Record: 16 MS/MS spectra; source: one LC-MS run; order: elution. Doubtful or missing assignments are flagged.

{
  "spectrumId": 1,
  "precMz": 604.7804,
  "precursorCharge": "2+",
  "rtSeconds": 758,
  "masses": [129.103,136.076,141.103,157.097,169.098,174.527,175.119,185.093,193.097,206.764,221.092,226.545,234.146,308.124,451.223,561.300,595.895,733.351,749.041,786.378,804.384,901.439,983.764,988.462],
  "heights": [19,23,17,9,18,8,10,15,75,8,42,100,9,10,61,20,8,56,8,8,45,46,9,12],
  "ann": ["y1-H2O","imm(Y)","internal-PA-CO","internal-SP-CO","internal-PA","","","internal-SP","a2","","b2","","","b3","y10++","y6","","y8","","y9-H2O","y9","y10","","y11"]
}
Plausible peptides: {"GYSPAGN[Deamidated]GQGTAK": "fairly high, 85%", "another sequence or form": "very low, 15%"}

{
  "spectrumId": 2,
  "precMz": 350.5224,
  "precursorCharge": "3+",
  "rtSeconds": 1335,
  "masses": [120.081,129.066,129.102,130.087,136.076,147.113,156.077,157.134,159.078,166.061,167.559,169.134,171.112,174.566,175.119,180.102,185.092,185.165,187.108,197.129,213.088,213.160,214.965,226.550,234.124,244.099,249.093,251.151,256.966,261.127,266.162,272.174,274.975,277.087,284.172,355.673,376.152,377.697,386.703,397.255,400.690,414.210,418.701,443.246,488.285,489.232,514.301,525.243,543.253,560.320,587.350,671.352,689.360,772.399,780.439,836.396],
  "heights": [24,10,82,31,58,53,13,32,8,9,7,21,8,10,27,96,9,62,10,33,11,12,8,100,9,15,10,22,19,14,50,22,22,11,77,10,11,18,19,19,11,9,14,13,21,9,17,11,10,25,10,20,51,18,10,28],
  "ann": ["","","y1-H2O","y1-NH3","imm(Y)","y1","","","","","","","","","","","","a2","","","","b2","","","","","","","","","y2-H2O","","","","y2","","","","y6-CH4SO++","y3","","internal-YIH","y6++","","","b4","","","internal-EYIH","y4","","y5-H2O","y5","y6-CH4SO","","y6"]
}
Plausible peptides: {"VLM[Oxidation]EYIHK with an M+1 precursor": "high, 99%"}

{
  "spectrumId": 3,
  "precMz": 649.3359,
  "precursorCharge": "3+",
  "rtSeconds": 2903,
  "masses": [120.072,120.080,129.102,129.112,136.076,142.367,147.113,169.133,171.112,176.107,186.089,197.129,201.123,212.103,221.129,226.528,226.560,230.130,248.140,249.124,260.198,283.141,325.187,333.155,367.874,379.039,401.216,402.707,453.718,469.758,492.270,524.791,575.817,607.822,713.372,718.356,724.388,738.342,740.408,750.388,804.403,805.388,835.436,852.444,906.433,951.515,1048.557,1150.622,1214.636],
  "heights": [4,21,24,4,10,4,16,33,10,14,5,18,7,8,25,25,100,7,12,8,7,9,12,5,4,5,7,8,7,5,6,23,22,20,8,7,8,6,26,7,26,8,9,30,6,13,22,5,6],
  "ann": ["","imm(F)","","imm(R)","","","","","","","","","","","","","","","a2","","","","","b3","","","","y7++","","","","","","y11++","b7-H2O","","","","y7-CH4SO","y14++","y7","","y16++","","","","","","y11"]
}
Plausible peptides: {"QFGLAVDPNAKPM[Oxidation]SINAR with an M+1 precursor": "low, 60%", "another sequence or form": "low, 40%"}

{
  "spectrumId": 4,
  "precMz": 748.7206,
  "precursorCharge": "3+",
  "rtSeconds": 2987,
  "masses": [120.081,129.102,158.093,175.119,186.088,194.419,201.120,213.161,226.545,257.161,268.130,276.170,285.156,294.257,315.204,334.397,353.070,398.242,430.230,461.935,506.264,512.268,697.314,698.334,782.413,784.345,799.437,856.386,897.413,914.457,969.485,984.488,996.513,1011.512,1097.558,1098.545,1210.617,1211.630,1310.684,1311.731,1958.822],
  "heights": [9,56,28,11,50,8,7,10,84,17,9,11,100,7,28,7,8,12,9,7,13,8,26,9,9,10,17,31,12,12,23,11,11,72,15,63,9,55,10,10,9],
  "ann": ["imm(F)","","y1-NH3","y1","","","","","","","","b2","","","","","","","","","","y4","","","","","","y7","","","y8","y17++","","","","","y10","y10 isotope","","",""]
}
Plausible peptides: {"FKVDSLSQQLQLSQEHAER with an M+1 precursor": "fairly high, 90%"}

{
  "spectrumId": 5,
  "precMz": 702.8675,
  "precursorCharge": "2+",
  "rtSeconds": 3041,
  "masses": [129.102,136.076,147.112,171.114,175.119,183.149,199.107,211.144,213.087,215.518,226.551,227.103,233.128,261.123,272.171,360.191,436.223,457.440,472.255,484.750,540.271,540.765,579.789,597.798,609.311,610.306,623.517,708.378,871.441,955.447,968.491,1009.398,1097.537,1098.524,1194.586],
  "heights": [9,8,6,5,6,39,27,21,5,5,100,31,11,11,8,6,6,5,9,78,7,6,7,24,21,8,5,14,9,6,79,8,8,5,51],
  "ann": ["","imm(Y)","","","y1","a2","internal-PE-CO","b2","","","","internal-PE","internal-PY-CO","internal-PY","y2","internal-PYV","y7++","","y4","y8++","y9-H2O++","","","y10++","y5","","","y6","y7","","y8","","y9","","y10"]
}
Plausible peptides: {"PLPEPYVHEAPR": "high, 99%"}

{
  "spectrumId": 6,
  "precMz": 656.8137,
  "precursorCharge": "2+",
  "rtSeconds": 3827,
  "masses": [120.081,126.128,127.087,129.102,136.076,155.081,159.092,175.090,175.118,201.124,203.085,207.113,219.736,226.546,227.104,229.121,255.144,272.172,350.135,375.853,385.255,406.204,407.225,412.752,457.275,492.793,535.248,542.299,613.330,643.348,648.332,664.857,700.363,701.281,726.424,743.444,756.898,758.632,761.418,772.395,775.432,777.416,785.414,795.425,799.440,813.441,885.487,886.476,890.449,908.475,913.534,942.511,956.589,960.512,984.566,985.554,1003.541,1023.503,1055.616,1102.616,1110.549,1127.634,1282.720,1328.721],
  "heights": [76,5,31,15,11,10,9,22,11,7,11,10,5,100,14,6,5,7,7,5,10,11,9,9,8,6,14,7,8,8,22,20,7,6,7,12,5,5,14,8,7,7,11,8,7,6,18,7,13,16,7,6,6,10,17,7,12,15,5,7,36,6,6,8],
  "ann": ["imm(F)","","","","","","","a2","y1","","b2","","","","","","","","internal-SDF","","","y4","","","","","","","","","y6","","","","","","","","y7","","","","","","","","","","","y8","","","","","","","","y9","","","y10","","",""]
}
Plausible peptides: {"AMSDFLVE[Methyl]SGSR": "very low, 35%", "another sequence or form": "medium, 65%"}

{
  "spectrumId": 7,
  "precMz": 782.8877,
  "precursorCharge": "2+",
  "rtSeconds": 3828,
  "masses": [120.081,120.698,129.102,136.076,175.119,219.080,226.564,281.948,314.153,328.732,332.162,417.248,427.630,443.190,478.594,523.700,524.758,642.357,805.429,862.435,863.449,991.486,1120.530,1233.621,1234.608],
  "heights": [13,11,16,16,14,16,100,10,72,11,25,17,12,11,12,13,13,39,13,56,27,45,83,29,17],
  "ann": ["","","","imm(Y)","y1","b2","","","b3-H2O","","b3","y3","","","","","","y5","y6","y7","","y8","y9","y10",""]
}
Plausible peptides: {"MSLIEEGYPQQ[Deamidated]IR": "medium, 75%", "MSLIEEGYPQ[Deamidated]QIR": "very low, 25%"}
Same sequence; the site is what is uncertain.

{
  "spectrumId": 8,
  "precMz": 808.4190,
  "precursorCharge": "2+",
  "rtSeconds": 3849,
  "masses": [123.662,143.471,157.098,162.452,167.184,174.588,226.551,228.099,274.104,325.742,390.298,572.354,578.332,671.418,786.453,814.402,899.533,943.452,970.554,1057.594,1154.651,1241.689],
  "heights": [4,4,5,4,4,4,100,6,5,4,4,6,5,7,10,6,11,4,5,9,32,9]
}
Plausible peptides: not identified

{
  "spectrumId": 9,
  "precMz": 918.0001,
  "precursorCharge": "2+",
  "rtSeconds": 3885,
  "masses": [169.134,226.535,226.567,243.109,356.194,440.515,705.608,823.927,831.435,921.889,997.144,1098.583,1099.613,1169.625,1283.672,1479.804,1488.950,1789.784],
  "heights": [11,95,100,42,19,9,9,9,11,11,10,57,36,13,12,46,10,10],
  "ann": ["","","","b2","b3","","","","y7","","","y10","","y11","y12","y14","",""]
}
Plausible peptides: {"NQLPVNAPVAPVANFQR": "fairly high, 90%"}

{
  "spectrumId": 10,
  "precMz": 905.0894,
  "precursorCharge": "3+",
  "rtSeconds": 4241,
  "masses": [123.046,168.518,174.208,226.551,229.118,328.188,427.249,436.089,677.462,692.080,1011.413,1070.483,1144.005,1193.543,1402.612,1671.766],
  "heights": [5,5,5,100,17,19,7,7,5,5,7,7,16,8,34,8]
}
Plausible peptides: not identified

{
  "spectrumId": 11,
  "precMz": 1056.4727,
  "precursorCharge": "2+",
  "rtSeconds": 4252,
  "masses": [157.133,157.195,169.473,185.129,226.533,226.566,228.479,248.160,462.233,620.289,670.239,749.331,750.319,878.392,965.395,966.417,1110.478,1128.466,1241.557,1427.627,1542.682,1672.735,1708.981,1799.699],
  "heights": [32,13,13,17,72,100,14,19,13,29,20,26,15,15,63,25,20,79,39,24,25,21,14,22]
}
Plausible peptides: unidentified

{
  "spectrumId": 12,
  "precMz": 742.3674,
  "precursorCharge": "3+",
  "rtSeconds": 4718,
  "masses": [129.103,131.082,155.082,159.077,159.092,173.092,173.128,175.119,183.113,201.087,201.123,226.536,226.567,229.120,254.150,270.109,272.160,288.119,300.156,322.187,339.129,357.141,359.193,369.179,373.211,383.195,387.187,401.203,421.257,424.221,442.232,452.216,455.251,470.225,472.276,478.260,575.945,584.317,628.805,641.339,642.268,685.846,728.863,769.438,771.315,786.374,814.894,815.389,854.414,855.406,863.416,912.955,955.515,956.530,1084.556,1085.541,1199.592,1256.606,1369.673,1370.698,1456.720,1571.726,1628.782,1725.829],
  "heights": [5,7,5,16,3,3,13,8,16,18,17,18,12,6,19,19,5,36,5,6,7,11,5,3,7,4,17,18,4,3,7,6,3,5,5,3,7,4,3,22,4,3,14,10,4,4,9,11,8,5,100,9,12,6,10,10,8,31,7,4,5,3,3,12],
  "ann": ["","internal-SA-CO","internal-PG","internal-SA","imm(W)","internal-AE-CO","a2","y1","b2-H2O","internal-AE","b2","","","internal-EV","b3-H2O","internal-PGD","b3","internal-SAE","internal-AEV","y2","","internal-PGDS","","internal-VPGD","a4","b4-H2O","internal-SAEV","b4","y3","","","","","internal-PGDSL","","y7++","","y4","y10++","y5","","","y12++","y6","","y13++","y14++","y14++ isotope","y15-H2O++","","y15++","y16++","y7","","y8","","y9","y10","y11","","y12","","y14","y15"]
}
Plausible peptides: {"ISAEVPGDSLGDEWKGYVFR": "medium, 75%", "another sequence or form": "very low, 25%"}

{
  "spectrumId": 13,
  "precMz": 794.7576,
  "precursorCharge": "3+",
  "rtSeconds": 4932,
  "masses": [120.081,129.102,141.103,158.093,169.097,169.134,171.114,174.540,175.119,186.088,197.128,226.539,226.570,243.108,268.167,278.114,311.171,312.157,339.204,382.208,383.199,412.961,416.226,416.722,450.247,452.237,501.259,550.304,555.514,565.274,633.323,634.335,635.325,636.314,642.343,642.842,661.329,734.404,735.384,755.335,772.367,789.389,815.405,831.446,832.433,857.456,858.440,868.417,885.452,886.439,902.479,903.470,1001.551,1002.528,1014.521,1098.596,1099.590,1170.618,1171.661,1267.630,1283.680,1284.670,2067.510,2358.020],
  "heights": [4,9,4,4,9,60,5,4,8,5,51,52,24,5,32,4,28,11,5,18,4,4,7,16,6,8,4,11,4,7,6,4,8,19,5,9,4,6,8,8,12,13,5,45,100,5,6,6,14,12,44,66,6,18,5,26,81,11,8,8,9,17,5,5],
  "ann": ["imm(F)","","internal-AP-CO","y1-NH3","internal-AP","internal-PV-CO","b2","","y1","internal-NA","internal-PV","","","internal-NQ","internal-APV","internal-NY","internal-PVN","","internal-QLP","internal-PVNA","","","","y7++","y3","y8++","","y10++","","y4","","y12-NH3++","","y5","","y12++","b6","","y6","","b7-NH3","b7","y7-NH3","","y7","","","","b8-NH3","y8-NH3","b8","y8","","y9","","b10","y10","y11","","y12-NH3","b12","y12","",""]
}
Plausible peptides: {"LGVNYNQLPVNAPVAPVAN[Deamidated]FQR": "fairly high, 95%"}

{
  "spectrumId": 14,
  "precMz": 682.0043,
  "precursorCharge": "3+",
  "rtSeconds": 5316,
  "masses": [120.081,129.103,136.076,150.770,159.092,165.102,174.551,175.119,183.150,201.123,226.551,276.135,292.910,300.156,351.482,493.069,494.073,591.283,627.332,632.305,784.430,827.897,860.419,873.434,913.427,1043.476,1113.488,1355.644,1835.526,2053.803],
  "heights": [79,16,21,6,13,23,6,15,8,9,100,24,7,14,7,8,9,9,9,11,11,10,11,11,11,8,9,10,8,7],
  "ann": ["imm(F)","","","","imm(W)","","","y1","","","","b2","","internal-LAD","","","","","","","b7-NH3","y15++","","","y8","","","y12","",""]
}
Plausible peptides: {"FQLADILEAEHGWSEAAR with an M+1 precursor": "fairly high, 90%"}

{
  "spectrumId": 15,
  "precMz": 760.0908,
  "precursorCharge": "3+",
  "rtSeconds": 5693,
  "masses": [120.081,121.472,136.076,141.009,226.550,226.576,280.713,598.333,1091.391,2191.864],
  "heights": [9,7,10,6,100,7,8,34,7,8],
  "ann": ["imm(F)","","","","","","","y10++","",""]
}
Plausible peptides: {"LLEAEVANLELSISMFEKLK with an M+1 precursor": "low, 45%", "another sequence or form": "low, 55%"}

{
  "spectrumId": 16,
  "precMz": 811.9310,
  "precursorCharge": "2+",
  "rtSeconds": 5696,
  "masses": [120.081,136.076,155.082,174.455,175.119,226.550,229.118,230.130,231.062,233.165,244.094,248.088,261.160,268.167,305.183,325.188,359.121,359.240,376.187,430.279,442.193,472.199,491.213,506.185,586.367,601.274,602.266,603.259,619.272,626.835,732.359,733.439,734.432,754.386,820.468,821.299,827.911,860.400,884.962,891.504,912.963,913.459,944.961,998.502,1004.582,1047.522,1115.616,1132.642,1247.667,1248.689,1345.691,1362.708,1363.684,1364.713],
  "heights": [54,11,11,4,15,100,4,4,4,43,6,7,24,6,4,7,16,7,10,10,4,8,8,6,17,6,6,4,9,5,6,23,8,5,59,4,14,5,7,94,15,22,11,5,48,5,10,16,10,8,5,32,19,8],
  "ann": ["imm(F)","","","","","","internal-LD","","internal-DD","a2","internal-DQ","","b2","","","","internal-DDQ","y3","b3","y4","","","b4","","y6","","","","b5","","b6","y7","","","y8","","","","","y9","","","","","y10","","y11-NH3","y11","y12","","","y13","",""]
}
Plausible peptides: {"FLDDQLASFGVAGLR[Methyl]": "very low, 30%", "another sequence or form": "medium, 70%"}

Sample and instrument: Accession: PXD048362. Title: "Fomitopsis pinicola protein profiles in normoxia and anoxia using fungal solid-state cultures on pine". The sample material stems from Fomitopsis pinicola. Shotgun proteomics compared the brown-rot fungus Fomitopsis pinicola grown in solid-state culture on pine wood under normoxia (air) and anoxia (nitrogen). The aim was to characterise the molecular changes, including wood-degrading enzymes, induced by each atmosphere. Peptides were produced with trypsin as the protease. The measurements were made on Orbitrap Exploris 480.